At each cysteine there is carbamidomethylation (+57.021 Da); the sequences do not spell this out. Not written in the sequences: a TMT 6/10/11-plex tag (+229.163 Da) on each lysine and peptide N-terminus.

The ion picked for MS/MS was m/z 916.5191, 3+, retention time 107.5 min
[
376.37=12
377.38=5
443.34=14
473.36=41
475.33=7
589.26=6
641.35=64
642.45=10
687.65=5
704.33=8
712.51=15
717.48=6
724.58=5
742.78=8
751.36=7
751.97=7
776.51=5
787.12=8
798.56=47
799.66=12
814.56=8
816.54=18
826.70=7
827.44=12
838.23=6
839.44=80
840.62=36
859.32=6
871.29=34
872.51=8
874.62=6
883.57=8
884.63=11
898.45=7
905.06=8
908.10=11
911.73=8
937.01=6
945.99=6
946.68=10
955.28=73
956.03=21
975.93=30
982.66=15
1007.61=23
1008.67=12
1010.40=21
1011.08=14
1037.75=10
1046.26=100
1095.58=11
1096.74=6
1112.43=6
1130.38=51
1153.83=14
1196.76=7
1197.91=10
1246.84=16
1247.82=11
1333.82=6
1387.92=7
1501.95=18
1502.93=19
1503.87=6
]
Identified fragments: 443.34 b3+; 724.58 b6+; 751.36 y15++; 776.51 b15++; 787.12 y16++; 798.56 y8+; 799.66 y8+ 13C; 816.54 y26+++; 827.44 b16++; 839.44 b7+; 840.62 b7+ 13C; 871.29 y18++; 874.62 b17-H2O++; 883.57 b17++; 911.73 y9+; 955.28 y20++; 975.93 b19++; 982.66 y10+; 1007.61 b9+; 1008.67 b9+ 13C; 1095.58 y11+ or y23-H2O++; 1153.83 b23++; 1196.76 y12+; 1246.84 b12+; 1247.82 b12+ 13C; 1333.82 y13+; 1387.92 y14-NH3+; 1501.95 y15+; 1502.93 y15+ 13C
Peptide: AAAPALDPAPAAPAHTLALPSATVAPR
Est. probability: 99%
Runners-up: none in contention
Modified residues: only the fixed ones; Calculated mass: 2746.5333 Da; Explained intensity: 51%; Bonds covered: 14 of 26; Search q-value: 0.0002; Protein: Ribosome biogenesis protein NSA2 (PAPYR_5619, A0ABQ8UME6); Taxon: Paratrimastix pyriformis; Observed mass: 2746.535 Da; Residues the ladder does not order: P4-L6, P8-A9, P10-A11, P13-A14, P20-T23, V24-R27

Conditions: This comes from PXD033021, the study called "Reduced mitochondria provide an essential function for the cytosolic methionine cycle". The sample originates from Paratrimastix pyriformis. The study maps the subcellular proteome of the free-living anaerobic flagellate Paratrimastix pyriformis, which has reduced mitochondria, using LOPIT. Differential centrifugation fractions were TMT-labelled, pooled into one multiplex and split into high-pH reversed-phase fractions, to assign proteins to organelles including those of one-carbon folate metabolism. Sample details: material: cells; tmt channels: differential centrifugation subcellular fractions (LOPIT). Protease for the digest: trypsin. Spectra from Orbitrap Fusion, fragmentation method CID. Fragment m/z values are accurate only to about 0.5.